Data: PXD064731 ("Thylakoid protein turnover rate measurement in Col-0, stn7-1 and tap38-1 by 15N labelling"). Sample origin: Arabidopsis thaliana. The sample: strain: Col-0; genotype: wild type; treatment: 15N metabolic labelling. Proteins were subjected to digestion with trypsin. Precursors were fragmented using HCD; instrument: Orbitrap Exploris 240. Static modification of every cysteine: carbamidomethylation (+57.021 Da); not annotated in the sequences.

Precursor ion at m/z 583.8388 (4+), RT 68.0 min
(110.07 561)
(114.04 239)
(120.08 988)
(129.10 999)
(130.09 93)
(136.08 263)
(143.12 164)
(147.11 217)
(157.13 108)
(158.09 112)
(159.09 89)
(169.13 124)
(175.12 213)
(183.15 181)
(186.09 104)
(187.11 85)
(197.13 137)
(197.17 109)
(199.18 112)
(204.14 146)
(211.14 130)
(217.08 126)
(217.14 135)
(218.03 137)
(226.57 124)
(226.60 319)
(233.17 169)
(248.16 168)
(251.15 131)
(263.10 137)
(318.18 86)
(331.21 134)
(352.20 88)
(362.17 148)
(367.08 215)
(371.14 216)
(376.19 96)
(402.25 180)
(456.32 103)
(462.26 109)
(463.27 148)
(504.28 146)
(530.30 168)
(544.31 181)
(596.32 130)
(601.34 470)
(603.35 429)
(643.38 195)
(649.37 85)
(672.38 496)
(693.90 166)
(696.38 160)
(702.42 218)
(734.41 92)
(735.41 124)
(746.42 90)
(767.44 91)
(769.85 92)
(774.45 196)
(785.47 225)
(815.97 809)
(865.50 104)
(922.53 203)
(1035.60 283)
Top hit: KLFDVVPFTHILHLAAQAGVR
Confidence: firm
Molecular formula: C110H174N30O26
Calculated mass: 2331.3216 Da
Order not shown by the fragments: L2-D4, H10-I11, G19-V20
Explained peaks:
175.12  y1
331.21  y3
402.25  y4
530.30  y5
601.34  y6
672.38  y7
785.47  y8
922.53  y9
1035.60  y10
643.38  y12^2+
693.90  y13^2+
767.44  y14^2+
815.97  y15^2+
544.31  y15^3+
865.50  y16^2+
735.41  y20^3+
504.28  b4
603.35  b5
702.42  b6
649.37  b11^2+
774.45  b13^2+
158.09  y1-NH3
169.13  internal VP-CO
197.13  internal VP
251.15  internal HI
263.10  internal FD
352.20  internal THI
362.17  internal FDV
376.19  internal LFD
596.32  internal PFTHI
110.07  imm. H
120.08  imm. F